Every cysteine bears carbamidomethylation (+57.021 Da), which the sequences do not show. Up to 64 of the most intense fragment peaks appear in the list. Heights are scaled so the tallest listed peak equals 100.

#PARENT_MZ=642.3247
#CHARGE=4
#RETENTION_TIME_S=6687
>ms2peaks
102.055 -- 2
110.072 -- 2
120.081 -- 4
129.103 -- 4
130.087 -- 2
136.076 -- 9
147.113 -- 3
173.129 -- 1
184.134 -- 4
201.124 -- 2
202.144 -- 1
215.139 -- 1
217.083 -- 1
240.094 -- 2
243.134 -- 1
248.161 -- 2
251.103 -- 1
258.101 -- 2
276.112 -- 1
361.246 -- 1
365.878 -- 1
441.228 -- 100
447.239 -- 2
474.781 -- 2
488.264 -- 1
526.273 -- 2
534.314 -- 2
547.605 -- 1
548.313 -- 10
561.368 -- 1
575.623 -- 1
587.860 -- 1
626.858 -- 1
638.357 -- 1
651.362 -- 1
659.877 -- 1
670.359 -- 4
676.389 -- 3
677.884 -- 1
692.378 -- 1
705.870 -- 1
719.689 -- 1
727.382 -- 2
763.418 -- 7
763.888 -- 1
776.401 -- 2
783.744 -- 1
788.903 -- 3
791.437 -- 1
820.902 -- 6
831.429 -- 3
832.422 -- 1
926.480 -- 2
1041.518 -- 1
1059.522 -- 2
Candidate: TVNRRAHIFPM[Oxidation]ADDYSDSLITK
Match probability: 0.99
Could also be: none
PTMs: oxidation on M11
Monoisotopic mass: 2565.2646 Da
Precursor error: +2.0 ppm
Explained intensity: 33%
Backbone bonds with an ion: 13 of 21
Species: Homo sapiens
Precursor neutral mass: 2565.270 Da
Peaks accounted for:
110.072: imm(H)
120.081: imm(F)
129.103: y(1)-H2O
130.087: y(1)-NH3
136.076: imm(Y)
147.113: y(1)
173.129: a(2)
201.124: b(2)
248.161: y(2)
361.246: y(3)
365.878: b(9)+++
447.239: b(11)+++
474.781: b(8)++
547.605: b(14)+++
548.313: b(9)++
561.368: y(5)
670.359: b(11)++
676.389: y(6)
705.870: b(12)++
763.418: y(7)
820.902: b(14)++
926.480: y(8)
1041.518: y(9)

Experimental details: The analysed material came from Homo sapiens. Conditions of this sample: method: Q Exactive, LC-MS/MS. Proteolysis: trypsin. Fragmentation method: HCD.